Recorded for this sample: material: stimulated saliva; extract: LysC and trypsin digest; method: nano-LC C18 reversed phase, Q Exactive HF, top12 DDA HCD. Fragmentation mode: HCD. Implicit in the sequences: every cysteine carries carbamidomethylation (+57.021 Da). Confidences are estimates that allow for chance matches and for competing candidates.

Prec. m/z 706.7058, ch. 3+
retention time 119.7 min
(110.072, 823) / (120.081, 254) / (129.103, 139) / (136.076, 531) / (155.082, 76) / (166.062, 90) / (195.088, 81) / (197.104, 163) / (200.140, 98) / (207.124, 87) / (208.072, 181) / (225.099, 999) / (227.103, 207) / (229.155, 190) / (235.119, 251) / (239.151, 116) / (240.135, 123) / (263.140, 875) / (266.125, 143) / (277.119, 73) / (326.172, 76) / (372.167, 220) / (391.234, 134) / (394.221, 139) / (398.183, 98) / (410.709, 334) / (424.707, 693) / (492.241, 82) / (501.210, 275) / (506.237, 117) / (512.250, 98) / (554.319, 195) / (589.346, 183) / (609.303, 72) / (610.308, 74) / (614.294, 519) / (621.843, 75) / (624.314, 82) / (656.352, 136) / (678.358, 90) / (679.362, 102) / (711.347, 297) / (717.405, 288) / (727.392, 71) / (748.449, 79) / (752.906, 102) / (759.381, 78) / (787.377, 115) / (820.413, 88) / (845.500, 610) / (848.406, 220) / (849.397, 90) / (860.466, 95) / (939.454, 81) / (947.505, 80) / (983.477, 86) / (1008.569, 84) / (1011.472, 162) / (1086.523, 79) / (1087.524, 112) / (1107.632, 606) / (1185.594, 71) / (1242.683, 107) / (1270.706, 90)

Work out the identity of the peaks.
imm(H)	110.072
imm(F)	120.081
imm(Y)	136.076
int(PG)	155.082
a2	197.104
int(PH-CO)	207.124
b2	225.099
int(PH)	235.119
y2	263.140
int(HQ)	266.125
int(FE)	277.119
b3	372.167
y3	391.234
int(HQK)	394.221
int(PHY)	398.183
b7²⁺	424.707
b4	501.210
b8²⁺	506.237
y10²⁺	554.319
int(PGLLAH)	589.346
b5	614.294
y5	656.352
b6	711.347
y6	727.392
y13²⁺	752.906
a7	820.413
b7	848.406
y16²⁺	947.505
a8	983.477
b8	1011.472
y10	1107.632
y11	1270.706

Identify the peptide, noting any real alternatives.
SHFELPHYPGLLAHQKPF
Match confidence: high